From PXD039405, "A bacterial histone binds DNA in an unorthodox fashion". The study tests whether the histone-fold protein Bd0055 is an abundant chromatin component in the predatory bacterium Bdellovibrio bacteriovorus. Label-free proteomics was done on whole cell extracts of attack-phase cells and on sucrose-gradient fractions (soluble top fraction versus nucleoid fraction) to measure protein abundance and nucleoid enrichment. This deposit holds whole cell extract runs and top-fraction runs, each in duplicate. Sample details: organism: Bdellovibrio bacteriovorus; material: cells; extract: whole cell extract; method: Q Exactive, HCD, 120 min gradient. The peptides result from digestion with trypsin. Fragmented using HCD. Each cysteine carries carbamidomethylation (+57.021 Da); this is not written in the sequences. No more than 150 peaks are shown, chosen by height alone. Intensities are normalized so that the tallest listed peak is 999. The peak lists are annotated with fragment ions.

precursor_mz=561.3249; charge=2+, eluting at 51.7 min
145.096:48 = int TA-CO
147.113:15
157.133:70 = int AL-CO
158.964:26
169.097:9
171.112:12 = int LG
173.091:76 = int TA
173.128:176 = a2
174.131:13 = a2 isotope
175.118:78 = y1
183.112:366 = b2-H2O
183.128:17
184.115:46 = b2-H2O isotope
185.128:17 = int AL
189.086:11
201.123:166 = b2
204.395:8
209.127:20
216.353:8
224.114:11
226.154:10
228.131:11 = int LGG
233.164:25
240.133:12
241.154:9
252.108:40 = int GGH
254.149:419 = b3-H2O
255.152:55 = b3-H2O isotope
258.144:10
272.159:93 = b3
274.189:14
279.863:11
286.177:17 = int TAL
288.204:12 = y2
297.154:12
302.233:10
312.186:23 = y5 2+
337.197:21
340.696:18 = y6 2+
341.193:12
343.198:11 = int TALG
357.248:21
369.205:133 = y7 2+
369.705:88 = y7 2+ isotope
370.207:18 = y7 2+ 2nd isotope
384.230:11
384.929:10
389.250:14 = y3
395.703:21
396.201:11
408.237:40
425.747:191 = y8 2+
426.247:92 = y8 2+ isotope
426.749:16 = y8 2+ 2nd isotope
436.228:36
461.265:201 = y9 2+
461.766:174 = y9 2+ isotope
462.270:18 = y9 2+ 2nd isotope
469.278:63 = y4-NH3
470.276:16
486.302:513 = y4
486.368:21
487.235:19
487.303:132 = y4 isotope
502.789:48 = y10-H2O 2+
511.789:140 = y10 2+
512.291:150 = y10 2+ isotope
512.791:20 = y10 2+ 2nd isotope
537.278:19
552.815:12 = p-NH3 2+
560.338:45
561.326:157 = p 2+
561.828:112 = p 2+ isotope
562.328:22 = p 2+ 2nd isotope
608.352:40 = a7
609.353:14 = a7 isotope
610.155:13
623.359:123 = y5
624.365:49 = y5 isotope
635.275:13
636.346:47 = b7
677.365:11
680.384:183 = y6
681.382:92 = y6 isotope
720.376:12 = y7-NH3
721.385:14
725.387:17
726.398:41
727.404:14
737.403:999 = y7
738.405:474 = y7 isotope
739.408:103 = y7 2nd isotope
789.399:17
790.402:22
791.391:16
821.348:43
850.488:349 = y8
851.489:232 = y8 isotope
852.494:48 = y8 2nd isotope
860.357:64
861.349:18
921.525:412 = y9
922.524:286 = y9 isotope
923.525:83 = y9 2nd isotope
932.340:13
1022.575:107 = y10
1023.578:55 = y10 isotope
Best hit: VTALGGHPTLR [0.99]
PTMs: none
Molecular formula: C49H84N16O14
Calculated mass: 1120.6353 Da
Error: -0.0 ppm
Share of listed intensity explained: 90%
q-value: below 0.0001
Observed mass: 1120.635 Da
Residues whose order the peaks leave open: none